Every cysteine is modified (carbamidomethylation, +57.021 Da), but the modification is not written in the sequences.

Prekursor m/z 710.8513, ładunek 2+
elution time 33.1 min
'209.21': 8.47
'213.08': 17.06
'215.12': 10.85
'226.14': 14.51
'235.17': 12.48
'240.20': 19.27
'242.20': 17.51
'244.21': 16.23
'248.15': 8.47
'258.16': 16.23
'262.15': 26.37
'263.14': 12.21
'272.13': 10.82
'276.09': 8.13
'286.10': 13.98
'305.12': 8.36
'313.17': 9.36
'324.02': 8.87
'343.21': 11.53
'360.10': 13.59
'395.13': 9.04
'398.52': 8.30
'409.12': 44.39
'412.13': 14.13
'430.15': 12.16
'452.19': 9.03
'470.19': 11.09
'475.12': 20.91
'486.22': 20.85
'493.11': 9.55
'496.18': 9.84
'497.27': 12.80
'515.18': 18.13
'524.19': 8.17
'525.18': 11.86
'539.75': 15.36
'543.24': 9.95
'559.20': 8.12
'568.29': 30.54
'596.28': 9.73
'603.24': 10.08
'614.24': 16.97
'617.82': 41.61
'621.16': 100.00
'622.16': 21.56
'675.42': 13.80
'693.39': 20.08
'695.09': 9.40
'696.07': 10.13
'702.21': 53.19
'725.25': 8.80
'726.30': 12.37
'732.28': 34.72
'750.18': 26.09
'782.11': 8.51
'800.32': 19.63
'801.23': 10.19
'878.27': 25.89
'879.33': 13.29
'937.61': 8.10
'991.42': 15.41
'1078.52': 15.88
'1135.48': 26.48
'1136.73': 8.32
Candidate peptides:
1) ADVGSLKEPDFDK	almost certain, 99%
Modifications: none | Elemental formula: C62H97N15O23 | Calculated mass: 1419.6882 Da | Error: -0.1 ppm | Cleavages seen: 11 of 12 | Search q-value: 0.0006 | Source protein: Petrobactin-binding protein YclQ (yclQ, P94421) | Residues: 98-110 | Organism: Bacillus subtilis | Observed mass: 1419.688 Da
Annotated peaks: 258.16 = a3, 262.15 = y2, 286.10 = b3, 343.21 = b4, 409.12 = y3, 412.13 = b5-H2O, 430.15 = b5, 496.18 = y8 2+, 524.19 = y4, 525.18 = b6-H2O, 539.75 = y9 2+, 543.24 = b6, 568.29 = y10 2+, 603.24 = y5-H2O, 617.82 = y11 2+, 621.16 = y5, 622.16 = y5 isotope, 675.42 = y12 2+, 750.18 = y6, 800.32 = b8, 801.23 = b8 isotope, 878.27 = y7, 991.42 = y8, 1078.52 = y9, 1135.48 = y10

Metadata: The specimen is from Bacillus subtilis subsp. subtilis NCIB 3610 = ATCC 6051 = DSM 10. Conditions of this sample: strain: NCIB 3610; material: pellicle biofilm cells; time: 28 h. Digest: trypsin. Fragmentation by HCD. Fragment tolerance: 0.5 m/z.